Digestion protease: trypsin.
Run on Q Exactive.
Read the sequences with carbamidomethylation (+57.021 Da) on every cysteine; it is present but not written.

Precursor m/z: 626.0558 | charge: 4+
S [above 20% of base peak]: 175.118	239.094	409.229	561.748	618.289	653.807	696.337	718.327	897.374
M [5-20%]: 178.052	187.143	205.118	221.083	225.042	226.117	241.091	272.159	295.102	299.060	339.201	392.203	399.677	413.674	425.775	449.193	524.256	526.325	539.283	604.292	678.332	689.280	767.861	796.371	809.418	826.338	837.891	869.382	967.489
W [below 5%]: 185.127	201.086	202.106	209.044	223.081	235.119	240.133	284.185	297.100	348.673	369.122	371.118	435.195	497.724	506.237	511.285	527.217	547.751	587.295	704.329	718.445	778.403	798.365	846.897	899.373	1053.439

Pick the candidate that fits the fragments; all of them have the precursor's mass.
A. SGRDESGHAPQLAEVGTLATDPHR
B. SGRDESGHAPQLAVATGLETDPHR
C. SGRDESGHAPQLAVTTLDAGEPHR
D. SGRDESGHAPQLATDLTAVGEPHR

Answer: A

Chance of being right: 99%
Peak labels: 175.118 = y1 | 185.127 = internal LA | 201.086 = internal AE | 205.118 = y3++ | 226.117 = internal PQ | 235.119 = internal PH | 272.159 = internal GTL | 339.201 = internal PQL | 348.673 = y6++ | 392.203 = y3-NH3 | 409.229 = y3 | 413.674 = b8++ | 449.193 = b9++ | 524.256 = y4 | 527.217 = b5-H2O | 539.283 = internal PQLAE | 561.748 = b11++ | 618.289 = b12++ | 653.807 = b13++ | 678.332 = y6-H2O | 689.280 = b7 | 696.337 = y6 | 718.327 = b14++ | 767.861 = b15++ | 796.371 = b16++ | 809.418 = y7 | 826.338 = b8 | 837.891 = b17-H2O++ | 846.897 = b17++ | 869.382 = a9 | 897.374 = b9 | 967.489 = y9